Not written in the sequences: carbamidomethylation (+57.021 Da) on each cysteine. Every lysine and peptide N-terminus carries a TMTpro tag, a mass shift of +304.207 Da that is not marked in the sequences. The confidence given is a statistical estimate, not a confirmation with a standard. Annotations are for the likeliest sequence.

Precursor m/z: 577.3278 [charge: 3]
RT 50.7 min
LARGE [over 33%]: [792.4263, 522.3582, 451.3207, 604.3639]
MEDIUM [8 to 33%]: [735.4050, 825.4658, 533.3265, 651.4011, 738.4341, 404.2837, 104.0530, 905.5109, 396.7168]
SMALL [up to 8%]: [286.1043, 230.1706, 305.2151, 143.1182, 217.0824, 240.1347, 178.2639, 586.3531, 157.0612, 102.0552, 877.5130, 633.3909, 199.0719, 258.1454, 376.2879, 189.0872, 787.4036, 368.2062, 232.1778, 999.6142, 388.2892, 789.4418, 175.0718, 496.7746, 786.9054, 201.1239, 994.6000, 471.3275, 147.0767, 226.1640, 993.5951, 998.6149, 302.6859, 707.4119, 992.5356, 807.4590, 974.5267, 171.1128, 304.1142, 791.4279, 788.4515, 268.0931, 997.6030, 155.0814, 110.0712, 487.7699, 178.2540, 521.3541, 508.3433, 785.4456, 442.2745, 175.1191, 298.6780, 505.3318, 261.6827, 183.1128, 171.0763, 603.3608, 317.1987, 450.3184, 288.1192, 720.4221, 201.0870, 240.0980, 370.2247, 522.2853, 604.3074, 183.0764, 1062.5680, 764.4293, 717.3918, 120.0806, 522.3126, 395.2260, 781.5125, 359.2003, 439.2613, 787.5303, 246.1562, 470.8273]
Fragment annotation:
y1 451.3207
y1^2 226.1640
y2 522.3582
y2^2 261.6827
y3 651.4011
y4 738.4341
y5 825.4658
b1 404.2837
b2 533.3265
b3 604.3639
b4 735.4050
b5 792.4263
b6 905.5109
b7 992.5356
y3-18 633.3909
y3-18^2 317.1987
y4-18 720.4221
y5-18 807.4590
b3-18 586.3531
b4-18 717.3918
b7-18 974.5267
a1 376.2879
a2 505.3318
a4 707.4119
a5 764.4293
a6 877.5130
int. GI-28 143.1182
int. SS-28 147.0767
int. SS-18 157.0612
int. GI 171.1128
int. SS 175.0718
int. EA-18 183.0764
int. IS-18 183.1128
int. SE-28 189.0872
int. SE-18 199.0719
int. EA 201.0870
int. IS 201.1239
int. SE 217.0824
int. GIS-18 240.1347
int. GIS 258.1454
int. SSE-18 286.1043
int. SEA 288.1192
int. SSE 304.1142
imm(E) 102.0552
imm(M) 104.0530
cleaved tag 305.2151
Rank 1: VEAMGISSEAK (confidence 0.99)
Formula: C62[13C]14H130N14[15N]4O24S; Monoisotopic mass: 1728.9577 Da; Error: +2.2 ppm; Intensity explained: 82%; Cleavages seen: 10 of 10; Precursor neutral mass: 1728.962 Da; Order taken from the database: none

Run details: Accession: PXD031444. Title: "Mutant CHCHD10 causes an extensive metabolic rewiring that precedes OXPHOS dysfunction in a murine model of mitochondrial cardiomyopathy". Taxon: Mus musculus. Experimental condition: material: heart. Cleaved with trypsin. The spectra come from Orbitrap Fusion Lumos, and fragmentation was by HCD.